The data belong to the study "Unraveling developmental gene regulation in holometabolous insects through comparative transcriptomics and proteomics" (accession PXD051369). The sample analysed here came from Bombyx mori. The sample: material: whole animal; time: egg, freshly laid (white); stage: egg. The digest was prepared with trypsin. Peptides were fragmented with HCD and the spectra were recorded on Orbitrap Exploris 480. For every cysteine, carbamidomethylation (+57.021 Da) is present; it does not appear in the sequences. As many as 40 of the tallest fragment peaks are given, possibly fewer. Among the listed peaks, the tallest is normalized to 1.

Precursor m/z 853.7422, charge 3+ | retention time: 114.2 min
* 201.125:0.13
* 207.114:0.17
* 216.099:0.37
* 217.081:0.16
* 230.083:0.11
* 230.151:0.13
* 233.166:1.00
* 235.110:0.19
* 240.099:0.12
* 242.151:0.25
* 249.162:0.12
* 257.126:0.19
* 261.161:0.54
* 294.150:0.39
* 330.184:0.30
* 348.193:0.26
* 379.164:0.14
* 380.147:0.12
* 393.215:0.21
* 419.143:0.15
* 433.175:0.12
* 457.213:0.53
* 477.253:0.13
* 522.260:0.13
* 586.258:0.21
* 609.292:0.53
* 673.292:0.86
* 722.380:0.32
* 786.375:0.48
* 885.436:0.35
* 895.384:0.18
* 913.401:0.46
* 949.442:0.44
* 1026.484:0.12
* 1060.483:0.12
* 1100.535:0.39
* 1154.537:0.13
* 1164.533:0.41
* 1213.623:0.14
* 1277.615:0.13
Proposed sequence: LFSFSESDLQQLSQYISEYM(ox)K
Match probability: 0.99
Other contenders: n/a
Mods: oxidation on M20; Calculated monoisotopic mass: 2558.1887 Da; Matched intensity: 95%; Backbone bonds with an ion: 13 of 20; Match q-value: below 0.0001; Neutral mass: 2558.205 Da
Annotation: 201.125 = internal LS | 207.114 = internal FS-CO | 216.099 = internal SQ | 217.081 = internal SE | 230.151 = y2-CH4SO | 233.166 = a2 | 235.110 = internal FS | 242.151 = internal LQ | 257.126 = internal QQ | 261.161 = b2 | 294.150 = y2 | 330.184 = b3-H2O | 348.193 = b3 | 379.164 = internal SQY | 380.147 = internal SEY | 393.215 = y3-CH4SO | 419.143 = internal SESD | 457.213 = y3 | 477.253 = b4-H2O | 522.260 = y4-CH4SO | 586.258 = y4 | 609.292 = y5-CH4SO | 673.292 = y5 | 722.380 = y6-CH4SO | 786.375 = y6 | 885.436 = y7-CH4SO | 895.384 = b8-H2O | 913.401 = b8 | 949.442 = y7 | 1026.484 = b9 | 1100.535 = y9-CH4SO | 1154.537 = b10 | 1164.533 = y9 | 1213.623 = y10-CH4SO | 1277.615 = y10